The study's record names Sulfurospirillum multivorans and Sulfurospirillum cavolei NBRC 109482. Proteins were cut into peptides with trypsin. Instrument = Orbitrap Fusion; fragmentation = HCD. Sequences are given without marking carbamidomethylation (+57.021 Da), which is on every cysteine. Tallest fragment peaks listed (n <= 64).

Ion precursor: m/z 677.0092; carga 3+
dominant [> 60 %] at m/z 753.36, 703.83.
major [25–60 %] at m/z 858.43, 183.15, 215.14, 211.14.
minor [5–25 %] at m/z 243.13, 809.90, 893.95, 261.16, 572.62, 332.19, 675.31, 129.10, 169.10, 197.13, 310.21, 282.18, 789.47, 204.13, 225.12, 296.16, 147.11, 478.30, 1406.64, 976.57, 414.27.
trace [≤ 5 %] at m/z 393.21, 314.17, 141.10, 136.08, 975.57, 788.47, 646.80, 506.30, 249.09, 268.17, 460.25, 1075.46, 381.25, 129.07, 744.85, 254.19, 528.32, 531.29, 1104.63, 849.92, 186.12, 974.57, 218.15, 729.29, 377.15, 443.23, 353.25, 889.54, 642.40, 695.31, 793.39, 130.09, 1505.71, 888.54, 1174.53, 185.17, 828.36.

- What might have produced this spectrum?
  EIAPIVGGGGGGRDDFAQAGGK [0.99]

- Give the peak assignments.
  y1 +K: 147.11
y2 +G: 204.13
y3 +G: 261.16
y4 +A: 332.19
y5 +Q: 460.25
y6 +A: 531.29
y8 +DF: 793.39
y14 2+: 646.80
y15 2+ +G: 675.31
y16 +G: 1406.64
y16 2+: 703.83
y17 +V: 1505.71
y17 2+: 753.36
y18 2+ +I: 809.90
y19 2+ +P: 858.43
y19 3+: 572.62
y20 2+ +A: 893.95
b2 +EI: 243.13
b3 +A: 314.17
y1-H2O: 129.10
y1-NH3: 130.09
y2-H2O: 186.12
y5-NH3: 443.23
y16-NH3 2+: 695.31
y17-NH3 2+: 744.85
y19-NH3 2+: 849.92
b2-H2O: 225.12
b3-H2O: 296.16
b4-H2O: 393.21
b5-H2O: 506.30
a2: 215.14
internal-AG: 129.07
internal-AP-CO: 141.10
internal-AP: 169.10
internal-PI-CO: 183.15
internal-PI: 211.14
internal-IAP: 282.18
internal-PIV: 310.21
internal-APIV: 381.25